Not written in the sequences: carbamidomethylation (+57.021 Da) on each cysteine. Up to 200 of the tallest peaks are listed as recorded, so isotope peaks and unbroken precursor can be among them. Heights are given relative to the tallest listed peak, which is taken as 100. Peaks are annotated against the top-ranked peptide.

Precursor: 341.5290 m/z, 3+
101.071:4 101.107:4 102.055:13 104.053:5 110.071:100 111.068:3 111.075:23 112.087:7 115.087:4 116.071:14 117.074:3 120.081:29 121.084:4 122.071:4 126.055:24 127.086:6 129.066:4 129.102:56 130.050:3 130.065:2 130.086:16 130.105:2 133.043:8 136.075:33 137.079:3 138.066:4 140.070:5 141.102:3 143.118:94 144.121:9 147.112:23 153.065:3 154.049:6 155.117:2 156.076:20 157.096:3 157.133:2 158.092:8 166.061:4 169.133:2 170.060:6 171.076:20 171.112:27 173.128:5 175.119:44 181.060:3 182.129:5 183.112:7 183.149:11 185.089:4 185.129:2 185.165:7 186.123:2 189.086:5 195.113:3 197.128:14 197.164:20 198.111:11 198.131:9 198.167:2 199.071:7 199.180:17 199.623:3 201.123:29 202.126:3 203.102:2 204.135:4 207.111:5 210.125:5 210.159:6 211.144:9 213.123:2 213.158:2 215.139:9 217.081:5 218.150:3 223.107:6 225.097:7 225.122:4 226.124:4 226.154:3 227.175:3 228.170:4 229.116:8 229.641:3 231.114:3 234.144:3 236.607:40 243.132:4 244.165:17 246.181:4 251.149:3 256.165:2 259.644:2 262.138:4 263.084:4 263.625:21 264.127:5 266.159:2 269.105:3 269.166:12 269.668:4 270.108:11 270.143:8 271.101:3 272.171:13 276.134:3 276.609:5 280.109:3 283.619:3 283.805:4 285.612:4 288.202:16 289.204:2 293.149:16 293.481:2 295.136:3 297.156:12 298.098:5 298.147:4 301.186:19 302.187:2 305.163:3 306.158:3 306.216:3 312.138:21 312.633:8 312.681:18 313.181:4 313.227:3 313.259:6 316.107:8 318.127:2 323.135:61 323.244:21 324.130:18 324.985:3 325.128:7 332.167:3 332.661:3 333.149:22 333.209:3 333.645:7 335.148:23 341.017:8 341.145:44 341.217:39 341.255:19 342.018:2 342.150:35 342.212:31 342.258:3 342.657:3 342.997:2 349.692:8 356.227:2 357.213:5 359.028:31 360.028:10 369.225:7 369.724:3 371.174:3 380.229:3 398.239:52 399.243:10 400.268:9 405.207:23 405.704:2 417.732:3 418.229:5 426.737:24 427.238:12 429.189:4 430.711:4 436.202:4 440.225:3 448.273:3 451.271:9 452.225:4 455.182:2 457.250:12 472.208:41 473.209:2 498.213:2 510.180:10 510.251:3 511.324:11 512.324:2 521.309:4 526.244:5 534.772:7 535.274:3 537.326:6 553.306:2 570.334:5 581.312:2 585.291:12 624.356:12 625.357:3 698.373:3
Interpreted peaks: 101.107 -> immonium K | 110.071 -> immonium H | 111.075 -> immonium H+i | 112.087 -> immonium R-NH3 | 143.118 -> a2 | 144.121 -> a2+i | 158.092 -> y1-NH3 | 171.112 -> b2 | 175.119 -> y1 | 269.166 -> y4²⁺ | 269.668 -> y4²⁺+i | 272.171 -> y2 | 312.681 -> y5²⁺ | 313.181 -> y5²⁺+i | 369.225 -> y6²⁺ | 369.724 -> y6²⁺+i | 400.268 -> y3 | 417.732 -> y7-H2O²⁺ | 426.737 -> y7²⁺ | 427.238 -> y7²⁺+i | 537.326 -> y4 | 624.356 -> y5 | 625.357 -> y5+i
Top candidate: GIDLSHKPR
Conf.: 99%
Other candidates: none
PTMs: none
Calculated monoisotopic mass: 1021.5669 Da
Error: -1.7 ppm
Share of listed intensity explained: 22%

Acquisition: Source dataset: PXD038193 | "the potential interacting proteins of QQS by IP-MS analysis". Species of origin: Arabidopsis thaliana. Experimental condition: material: anthers; time: flower stage 12-15; genotype: QQS overexpression (35S:QQS-Flag); extract: anti-FLAG immunoprecipitation. The peptides come from proteins digested with trypsin. Spectra were recorded on LTQ using HCD fragmentation.